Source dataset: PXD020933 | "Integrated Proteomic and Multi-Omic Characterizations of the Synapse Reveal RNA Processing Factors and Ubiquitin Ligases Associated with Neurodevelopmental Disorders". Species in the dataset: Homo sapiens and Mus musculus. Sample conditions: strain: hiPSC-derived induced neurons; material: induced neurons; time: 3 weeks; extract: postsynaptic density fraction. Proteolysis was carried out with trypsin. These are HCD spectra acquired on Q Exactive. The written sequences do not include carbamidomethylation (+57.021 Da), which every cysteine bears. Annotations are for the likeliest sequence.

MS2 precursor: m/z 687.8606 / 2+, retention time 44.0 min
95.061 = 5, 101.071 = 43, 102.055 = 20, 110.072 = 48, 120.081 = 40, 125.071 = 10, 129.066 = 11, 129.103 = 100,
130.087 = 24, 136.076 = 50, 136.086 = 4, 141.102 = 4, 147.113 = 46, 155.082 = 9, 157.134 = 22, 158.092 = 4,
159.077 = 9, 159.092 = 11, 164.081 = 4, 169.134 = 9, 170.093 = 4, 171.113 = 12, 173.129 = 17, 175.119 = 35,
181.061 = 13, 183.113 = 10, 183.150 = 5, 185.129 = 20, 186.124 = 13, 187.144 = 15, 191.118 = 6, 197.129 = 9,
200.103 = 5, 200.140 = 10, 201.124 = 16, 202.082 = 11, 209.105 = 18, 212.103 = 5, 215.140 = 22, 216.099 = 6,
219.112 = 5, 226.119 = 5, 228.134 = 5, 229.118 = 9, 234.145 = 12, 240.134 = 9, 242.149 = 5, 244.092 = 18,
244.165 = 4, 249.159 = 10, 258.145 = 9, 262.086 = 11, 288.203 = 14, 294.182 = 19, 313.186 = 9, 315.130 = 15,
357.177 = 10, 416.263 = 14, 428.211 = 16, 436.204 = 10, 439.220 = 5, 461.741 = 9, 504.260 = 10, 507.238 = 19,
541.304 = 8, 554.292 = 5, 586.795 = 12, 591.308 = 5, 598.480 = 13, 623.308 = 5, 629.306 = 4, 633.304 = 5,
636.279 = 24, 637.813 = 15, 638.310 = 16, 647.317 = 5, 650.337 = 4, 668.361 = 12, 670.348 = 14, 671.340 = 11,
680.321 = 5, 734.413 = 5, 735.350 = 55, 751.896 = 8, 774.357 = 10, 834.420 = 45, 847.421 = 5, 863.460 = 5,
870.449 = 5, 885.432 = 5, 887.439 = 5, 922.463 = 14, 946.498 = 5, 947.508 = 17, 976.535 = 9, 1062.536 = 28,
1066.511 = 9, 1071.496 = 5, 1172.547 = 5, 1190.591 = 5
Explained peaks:
  147.113 y(1) +K
  234.145 y(2) +S
  436.204 y(4) +SD
  507.238 y(5) +A
  636.279 y(6) +E
  735.350 y(7) +V
  834.420 y(8) +V
  947.508 y(9) +L
  1062.536 y(10) +D
  1190.591 y(11) +Q
  185.129 b(2) +LA
  313.186 b(3) +Q
  428.211 b(4) +D
  541.304 b(5) +L
  129.103 y(1)-H2O
  130.087 y(1)-NH3
  586.795 y(11)-H2O++
  157.134 a(2)
  315.130 int. AQD
  357.177 int. QDL
  101.071 Imm-Q
  102.055 Imm-E
Proposed sequence: LAQDLVVEASDSK
Posterior probability: 0.99
Monoisotopic mass: 1373.7038 Da
Mass error: +2.1 ppm
Source protein: Dystonin (DST, Q03001)
Position in protein: 5124-5136